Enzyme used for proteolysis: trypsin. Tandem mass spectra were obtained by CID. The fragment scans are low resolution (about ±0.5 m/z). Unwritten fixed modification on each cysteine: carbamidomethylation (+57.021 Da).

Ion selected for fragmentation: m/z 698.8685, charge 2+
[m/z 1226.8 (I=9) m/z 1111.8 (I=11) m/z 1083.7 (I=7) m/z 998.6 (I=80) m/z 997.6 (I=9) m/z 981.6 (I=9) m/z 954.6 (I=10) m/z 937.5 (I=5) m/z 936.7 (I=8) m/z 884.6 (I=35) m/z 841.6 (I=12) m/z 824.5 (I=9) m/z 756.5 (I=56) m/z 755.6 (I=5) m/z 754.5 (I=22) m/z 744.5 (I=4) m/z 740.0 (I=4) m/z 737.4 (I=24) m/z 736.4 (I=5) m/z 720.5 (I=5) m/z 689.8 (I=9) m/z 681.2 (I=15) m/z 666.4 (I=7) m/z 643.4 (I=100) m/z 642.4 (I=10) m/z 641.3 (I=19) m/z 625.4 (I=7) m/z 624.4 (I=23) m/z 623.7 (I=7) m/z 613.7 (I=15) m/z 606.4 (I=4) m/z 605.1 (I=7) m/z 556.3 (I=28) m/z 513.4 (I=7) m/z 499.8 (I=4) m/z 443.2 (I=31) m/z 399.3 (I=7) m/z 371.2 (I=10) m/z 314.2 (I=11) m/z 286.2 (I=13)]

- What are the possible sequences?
  1. GLDINQLSLEER[Label:13C(6)15N(4)] | 90%
2. GLDINQISLEER[Label:13C(6)15N(4)] | 5%
The sequence fits with Ile and with Leu.

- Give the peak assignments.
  [(314.2, "y2 +ER[Label:13C(6)15N(4)]"), (443.2, "y3 +E"), (556.3, "y4 +L"), (643.4, "y5 +S"), (756.5, "y6 +L"), (884.6, "y7 +Q"), (998.6, "y8 +N"), (499.8, "y8++"), (1111.8, "y9 +I"), (1226.8, "y10 +D"), (286.2, "b3 +GLD"), (399.3, "b4 +I"), (513.4, "b5 +N"), (641.3, "b6 +Q"), (754.5, "b7 +L"), (841.6, "b8 +S"), (954.6, "b9 +L"), (1083.7, "b10 +E"), (981.6, "y8-NH3"), (624.4, "b6-NH3"), (736.4, "b7-H2O"), (737.4, "b7-NH3"), (824.5, "b8-NH3"), (936.7, "b9-H2O"), (371.2, "a4"), (689.8, "p-H2O++"), (642.4, "b6 M+1"), (755.6, "b7 M+1")]